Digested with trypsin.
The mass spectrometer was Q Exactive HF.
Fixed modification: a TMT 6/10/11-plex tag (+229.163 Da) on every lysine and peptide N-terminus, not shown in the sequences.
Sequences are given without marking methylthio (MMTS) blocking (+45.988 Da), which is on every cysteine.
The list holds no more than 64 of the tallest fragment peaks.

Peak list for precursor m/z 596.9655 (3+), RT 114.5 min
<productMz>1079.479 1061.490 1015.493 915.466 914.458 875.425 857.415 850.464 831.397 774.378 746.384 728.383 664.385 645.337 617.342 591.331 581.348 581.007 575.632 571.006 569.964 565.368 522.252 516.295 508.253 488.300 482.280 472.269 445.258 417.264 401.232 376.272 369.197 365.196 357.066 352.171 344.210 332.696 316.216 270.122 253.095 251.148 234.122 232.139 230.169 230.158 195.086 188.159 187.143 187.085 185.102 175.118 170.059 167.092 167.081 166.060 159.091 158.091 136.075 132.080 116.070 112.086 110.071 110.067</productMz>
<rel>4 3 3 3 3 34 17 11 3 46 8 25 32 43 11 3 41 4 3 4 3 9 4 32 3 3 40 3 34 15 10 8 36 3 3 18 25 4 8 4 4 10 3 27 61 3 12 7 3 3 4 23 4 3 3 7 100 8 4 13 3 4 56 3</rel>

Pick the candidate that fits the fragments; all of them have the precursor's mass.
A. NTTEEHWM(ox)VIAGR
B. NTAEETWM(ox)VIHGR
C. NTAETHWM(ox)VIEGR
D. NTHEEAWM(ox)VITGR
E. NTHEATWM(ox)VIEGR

Best fit: B
Matching the b and y ions to the spectrum gives 4 for A, 15 for B, 8 for C, 4 for D and 4 for E.

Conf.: 0.99
Ions assigned:
H immonium: 110.071
R-NH3 immonium: 112.086
y1-NH3: 158.091
W immonium: 159.091
int HG-CO: 167.092
y1: 175.118
y3 2+: 185.102
int HG: 195.086
tag ion: 230.169
y2: 232.139
int IH: 251.148
a1: 316.216
b1: 344.210
y3-NH3: 352.171
y3: 369.197
a2: 417.264
b2: 445.258
y4: 482.280
a3: 488.300
y8 2+: 508.253
b3: 516.295
parent-CH4SO 3+: 575.632
y5: 581.348
a4: 617.342
b4: 645.337
y6-CH4SO: 664.385
y6: 728.383
a5: 746.384
b5: 774.378
y7-CH4SO: 850.464
b6-H2O: 857.415
b6: 875.425
y7: 914.458
y7 isotope: 915.466